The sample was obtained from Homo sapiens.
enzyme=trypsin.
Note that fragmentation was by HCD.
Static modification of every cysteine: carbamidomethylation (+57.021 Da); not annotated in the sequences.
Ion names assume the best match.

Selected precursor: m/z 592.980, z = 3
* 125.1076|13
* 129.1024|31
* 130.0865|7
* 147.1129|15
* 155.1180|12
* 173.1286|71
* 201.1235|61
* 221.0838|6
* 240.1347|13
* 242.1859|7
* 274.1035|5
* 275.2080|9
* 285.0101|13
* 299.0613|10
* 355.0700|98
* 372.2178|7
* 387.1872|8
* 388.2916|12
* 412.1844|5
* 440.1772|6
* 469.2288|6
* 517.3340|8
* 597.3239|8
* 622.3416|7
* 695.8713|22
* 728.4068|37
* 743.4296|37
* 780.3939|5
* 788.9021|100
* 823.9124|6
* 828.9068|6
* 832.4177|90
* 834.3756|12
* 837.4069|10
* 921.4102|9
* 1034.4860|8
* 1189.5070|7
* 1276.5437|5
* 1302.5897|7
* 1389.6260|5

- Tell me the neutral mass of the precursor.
  First m/z − 1.00728, then × 3: 1775.918 Da.

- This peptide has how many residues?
  Length: 15 residues.

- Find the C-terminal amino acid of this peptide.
  K (lysine).

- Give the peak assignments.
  {"y1 +K": 147.1129, "y2 +K": 275.2080, "y3 +L": 388.2916, "y4 +E": 517.3340, "y6 +PE": 743.4296, "y6^2+": 372.2178, "y10^2+": 622.3416, "y11^2+ +F": 695.8713, "y13^2+ +GE": 788.9021, "y14^2+ +S": 832.4177, "b2 +LS": 201.1235, "b4 +GE": 387.1872, "b9": 1034.4860, "b12 +PEE": 1389.6260, "y1-18": 129.1024, "y1-17": 130.0865, "y13-17^2+": 780.3939, "y14-17^2+": 823.9124, "b3-18": 240.1347, "a2": 173.1286, "internal LK": 242.1859, "internal SGE": 274.1035, "internal PEEL": 469.2288, "internal PEELK": 597.3239}

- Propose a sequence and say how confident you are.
  LSGEFSRQEPEELKK (prob. 90%)

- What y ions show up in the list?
  y1, y2, y3, y4, y6, y10, y11, y13 and y14.

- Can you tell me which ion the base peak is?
  The ion observed at m/z 788.9021 is y13^2+. It represents the last 13 residues (GEFSRQEPEELKK), charge 2+.

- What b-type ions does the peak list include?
  b2, b4, b9 and b12.

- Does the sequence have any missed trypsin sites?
  The number of missed sites is 2: after R7 and K14.